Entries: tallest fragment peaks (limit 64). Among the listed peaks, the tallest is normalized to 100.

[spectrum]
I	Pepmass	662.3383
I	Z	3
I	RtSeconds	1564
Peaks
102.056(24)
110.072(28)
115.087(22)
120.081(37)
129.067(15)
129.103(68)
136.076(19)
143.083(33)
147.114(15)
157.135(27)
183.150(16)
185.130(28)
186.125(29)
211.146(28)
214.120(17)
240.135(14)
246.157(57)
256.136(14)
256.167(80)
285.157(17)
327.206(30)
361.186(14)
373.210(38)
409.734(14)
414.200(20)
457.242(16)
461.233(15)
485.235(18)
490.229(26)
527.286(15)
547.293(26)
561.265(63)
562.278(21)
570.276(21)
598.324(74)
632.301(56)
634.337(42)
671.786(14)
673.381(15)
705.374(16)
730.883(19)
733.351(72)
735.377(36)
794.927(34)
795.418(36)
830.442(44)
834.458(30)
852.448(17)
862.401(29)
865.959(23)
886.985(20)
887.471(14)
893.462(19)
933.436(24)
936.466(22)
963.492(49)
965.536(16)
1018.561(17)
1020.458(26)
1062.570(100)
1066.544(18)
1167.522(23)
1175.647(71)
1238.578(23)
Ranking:
1. IPSAQHLAFSAETAAEDAR (90%)
Mods: none
Chemical formula: C85H133N25O30
Monoisotopic mass: 1983.9650 Da
Mass error: +14.1 ppm
From protein: Carbon monoxide dehydrogenase (DEACI_1305, A0A8S0WZ83)
Location: 379-397
Organism: Acididesulfobacillus acetoxydans
Neutral mass: 1983.993 Da
Order not fixed by the main ion series: S3-H6, A18-R19
Labelled peaks:
mz,ion
102.056,immonium E
110.072,immonium H
120.081,immonium F
183.150,a2
211.146,b2
246.157,y2
361.186,y3
409.734,b8++
490.229,y4
561.265,y5
632.301,y6
634.337,b6
733.351,y7
862.401,y8
933.436,y9
936.466,y18++
965.536,b9
1020.458,y10
1167.522,y11
1238.578,y12
Likely interfering peptide: AALAAGADGLIVEVHPQPEK, charge 3, m/z 662.69; its peaks: b2 143.083, y1 147.114, b3 256.167, b4 327.206, y3 373.210, y5 598.324, y7 834.458, y8 963.492, y9 1062.570, y10 1175.647

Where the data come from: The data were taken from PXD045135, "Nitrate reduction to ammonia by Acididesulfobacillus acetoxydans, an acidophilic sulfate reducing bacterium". The sample is from Acididesulfobacillus acetoxydans. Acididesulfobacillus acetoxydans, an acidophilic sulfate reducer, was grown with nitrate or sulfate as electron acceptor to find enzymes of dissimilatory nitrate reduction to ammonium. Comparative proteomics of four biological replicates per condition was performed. The sample was digested using trypsin. Setup: Orbitrap Exploris 480, HCD.